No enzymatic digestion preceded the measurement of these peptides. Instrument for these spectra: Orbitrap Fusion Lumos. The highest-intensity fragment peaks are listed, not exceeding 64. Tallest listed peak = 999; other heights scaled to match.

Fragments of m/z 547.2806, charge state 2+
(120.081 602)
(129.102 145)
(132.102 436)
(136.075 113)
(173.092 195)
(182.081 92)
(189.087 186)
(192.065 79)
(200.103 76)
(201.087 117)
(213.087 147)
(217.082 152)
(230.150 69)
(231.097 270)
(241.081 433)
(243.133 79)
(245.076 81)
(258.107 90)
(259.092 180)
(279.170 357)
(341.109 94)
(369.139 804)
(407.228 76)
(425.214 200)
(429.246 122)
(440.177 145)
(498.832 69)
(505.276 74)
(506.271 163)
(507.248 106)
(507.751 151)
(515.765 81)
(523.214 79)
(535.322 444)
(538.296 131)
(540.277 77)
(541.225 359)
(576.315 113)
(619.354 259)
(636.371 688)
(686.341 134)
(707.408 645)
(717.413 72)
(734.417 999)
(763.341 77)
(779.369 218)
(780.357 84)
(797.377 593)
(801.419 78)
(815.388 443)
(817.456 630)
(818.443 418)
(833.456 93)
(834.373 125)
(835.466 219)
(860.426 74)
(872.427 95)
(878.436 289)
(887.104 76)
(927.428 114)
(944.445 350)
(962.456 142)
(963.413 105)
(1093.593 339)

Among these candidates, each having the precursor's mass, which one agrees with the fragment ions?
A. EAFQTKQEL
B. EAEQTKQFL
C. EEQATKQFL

Answer: C

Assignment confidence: near certain, 99%
Explained peaks: 132.102 (y1 +L), 279.170 (y2 +F), 407.228 (y3 +Q), 535.322 (y4 +K), 636.371 (y5 +T), 707.408 (y6 +A), 835.466 (y7 +Q), 259.092 (b2 +EE), 815.388 (b7), 962.456 (b8 +F), 817.456 (y7-H2O), 818.443 (y7-NH3), 241.081 (b2-H2O), 369.139 (b3-H2O), 440.177 (b4-H2O), 541.225 (b5-H2O), 797.377 (b7-H2O), 944.445 (b8-H2O), 231.097 (a2), 173.092 (internal-AT), 200.103 (internal-QA), 230.150 (internal-TK), 258.107 (internal-EQ), 429.246 (internal-QATK), 505.276 (internal-TKQF), 120.081 (F immonium)